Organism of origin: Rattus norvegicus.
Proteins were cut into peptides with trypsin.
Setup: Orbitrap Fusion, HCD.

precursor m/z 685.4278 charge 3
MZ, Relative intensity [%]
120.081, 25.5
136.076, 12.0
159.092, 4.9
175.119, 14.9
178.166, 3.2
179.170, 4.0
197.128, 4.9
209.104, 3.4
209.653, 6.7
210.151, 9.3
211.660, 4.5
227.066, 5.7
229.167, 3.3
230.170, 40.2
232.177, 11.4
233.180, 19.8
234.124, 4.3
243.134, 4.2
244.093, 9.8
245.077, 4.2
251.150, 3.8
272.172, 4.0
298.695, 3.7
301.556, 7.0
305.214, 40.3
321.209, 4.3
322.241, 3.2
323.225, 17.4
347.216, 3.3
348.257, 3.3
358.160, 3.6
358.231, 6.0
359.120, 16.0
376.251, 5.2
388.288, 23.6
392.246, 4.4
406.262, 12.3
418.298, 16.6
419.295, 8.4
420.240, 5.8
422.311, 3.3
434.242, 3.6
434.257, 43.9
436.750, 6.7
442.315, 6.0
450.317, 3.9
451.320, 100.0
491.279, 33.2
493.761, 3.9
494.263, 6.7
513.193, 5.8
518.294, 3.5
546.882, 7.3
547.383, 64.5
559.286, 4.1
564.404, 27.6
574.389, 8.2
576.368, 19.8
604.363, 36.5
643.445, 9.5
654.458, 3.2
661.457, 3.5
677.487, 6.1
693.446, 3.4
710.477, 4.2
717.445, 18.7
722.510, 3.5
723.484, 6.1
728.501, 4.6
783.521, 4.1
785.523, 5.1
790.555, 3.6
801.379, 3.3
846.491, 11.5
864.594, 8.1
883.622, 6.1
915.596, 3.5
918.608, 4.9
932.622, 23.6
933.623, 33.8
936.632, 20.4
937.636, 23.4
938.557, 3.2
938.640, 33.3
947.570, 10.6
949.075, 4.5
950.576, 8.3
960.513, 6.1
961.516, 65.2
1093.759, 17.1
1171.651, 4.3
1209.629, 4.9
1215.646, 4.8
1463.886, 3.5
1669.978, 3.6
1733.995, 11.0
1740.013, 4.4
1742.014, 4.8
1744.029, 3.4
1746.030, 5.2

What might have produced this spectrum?
(+304.21)-EGILEDPLK(+304.21)K(+304.21) (prob. 99%)

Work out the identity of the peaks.
y1: 451.32
y2: 883.62
y2++: 442.32
y4: 1093.76
y4++: 547.38
b1: 434.26
b2: 491.28
b3: 604.36
b4: 717.45
b5: 846.49
b6: 961.52
b8: 1171.65
a1: 406.26
a3: 576.37
int LED: 358.16
int PLK(+304.21): 643.45
intact tag: 305.21

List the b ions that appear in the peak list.
b1, b2, b3, b4, b5, b6 and b8.

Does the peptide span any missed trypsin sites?
1 in total, after K9.